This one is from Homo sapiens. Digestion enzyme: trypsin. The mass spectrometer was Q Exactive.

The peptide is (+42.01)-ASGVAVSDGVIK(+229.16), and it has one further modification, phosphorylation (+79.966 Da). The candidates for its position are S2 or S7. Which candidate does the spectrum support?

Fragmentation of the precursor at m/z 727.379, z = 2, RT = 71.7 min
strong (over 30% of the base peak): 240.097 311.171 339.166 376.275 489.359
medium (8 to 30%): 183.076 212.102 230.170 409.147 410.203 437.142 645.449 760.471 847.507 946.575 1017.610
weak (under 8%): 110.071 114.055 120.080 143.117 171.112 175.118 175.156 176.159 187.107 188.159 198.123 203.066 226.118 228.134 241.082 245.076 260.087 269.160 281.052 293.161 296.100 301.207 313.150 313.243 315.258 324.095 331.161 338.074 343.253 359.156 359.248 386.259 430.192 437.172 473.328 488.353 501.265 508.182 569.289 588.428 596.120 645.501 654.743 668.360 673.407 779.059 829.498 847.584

The site of modification is S2; the peptide is (+42.01)-AS(+79.97)GVAVSDGVIK(+229.16). A modification at S2 accounts for b4 at 437.142, y6 at 847.507 and y8 at 1017.610, whereas one at S7 does not.

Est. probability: 0.99
Fragment matches:
114.055	b1
143.117	int(VA-CO)
171.112	int(VA)
183.076	b2-H3PO4
187.107	int(VS)
203.066	int(SD)
228.134	int(GVA)
230.170	intact tag
240.097	b3-H3PO4
260.087	int(SDG)
281.052	b2
324.095	int(S(+79.97)GV)
338.074	b3
339.166	b4-H3PO4
359.156	int(VSDG)
359.248	y1-NH3
376.275	y1
409.147	a4
410.203	b5-H3PO4
437.142	b4
489.359	y2
508.182	b5
588.428	y3
645.449	y4
760.471	y5
829.498	y6-H2O
847.507	y6
946.575	y7
1017.610	y8